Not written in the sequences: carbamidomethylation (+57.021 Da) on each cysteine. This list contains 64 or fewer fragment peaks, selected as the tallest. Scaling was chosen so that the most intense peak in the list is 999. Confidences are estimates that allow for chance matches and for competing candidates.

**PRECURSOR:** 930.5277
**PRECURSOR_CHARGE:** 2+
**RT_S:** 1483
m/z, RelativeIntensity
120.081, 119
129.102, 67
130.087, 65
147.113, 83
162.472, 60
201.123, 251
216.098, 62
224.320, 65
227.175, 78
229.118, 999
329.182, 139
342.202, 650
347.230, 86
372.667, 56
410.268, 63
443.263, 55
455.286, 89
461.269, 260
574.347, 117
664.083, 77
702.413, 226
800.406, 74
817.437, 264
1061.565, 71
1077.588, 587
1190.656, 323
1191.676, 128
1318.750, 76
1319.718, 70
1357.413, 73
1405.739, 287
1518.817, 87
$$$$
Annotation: 120.081 F immonium; 129.102 y1-H2O; 130.087 y1-NH3; 147.113 y1; 201.123 a2; 216.098 int SQ; 227.175 int IL; 229.118 b2; 329.182 int LSQ; 342.202 b3; 347.230 y3; 443.263 y4-H2O; 455.286 b4; 461.269 y4; 574.347 y5; 702.413 y6; 800.406 y7-NH3; 817.437 y7; 1077.588 y9; 1190.656 y10; 1318.750 y11
ID: VEILSQLFLDQLNSLK
Confidence in the match: firm, 99%
Modified residues: none; Molecular formula: C85H142N20O26; Calculated mass: 1859.0404 Da; Mass error: +0.2 ppm; Protein match: Tetratricopeptide-like helical domain-containing protein (DDB_G0275075, Q869X1); Residues: 347-362; Neutral mass: 1859.041 Da; Order not fixed by the main ion series: V1-E2, F8-L9, S14-L15

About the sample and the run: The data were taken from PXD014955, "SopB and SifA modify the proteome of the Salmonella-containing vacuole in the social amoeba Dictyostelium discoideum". Species in the dataset: Dictyostelium discoideum and Salmonella enterica subsp. enterica serovar Typhimurium str. 14028S. Recorded for this sample: fraction: gel slice 3. Protease for the digest: trypsin. MS2 spectra: HCD, acquired on Q Exactive.